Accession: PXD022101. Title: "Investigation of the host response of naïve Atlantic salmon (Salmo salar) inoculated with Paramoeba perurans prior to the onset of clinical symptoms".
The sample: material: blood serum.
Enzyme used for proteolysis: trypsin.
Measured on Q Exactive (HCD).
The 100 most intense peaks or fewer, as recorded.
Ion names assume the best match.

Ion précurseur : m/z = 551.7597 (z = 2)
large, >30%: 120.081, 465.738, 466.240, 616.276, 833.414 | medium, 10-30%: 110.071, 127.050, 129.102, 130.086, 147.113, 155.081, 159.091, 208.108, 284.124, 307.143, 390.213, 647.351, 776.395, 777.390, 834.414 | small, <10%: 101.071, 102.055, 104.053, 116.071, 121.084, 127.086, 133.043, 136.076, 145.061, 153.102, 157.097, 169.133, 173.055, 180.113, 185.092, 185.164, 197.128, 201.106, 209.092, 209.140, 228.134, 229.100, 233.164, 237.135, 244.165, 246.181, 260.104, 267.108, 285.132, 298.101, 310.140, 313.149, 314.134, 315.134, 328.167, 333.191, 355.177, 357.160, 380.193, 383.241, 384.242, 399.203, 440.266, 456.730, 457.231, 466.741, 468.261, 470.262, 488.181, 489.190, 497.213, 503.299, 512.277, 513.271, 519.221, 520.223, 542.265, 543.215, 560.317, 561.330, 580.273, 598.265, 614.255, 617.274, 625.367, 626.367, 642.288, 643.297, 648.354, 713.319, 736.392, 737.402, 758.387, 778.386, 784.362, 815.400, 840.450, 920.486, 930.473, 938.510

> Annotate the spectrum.
465.74 y9++ | 833.41 y8 | 466.24 y9++ isotope | 147.11 y1 | 129.10 y1-H2O | 647.35 y6 | 834.41 y8 isotope | 130.09 y1-NH3 | 284.12 internal PGE | 390.21 y3 | 776.40 y7 | 159.09 immonium W | 173.06 b2 | 930.47 y9 | 145.06 a2 | 560.32 y5 | 333.19 y2 | 648.35 y6 isotope | 466.74 y9++ 2nd isotope | 456.73 y9-H2O++ | 713.32 b8 | 380.19 y7-NH3++ | 457.23 y9-H2O++ isotope | 815.40 y8-H2O | 503.30 y4 | 758.39 y7-H2O | 228.13 internal GLG | 102.06 immonium E

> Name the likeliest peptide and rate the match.
GDPGESGLGWK
Estimated probability: 0.99

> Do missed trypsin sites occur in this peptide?
No, none.

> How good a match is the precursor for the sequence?
By calculation the m/z is 551.7618, which means an error of -3.8 ppm.

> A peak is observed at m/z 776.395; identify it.
The peak at m/z 776.395 is y7: the last 7 residues (ESGLGWK), charge 1+.

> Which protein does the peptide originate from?
Complement C1q subcomponent subunit B (C1QB, C0HBS7), residues 61 to 71.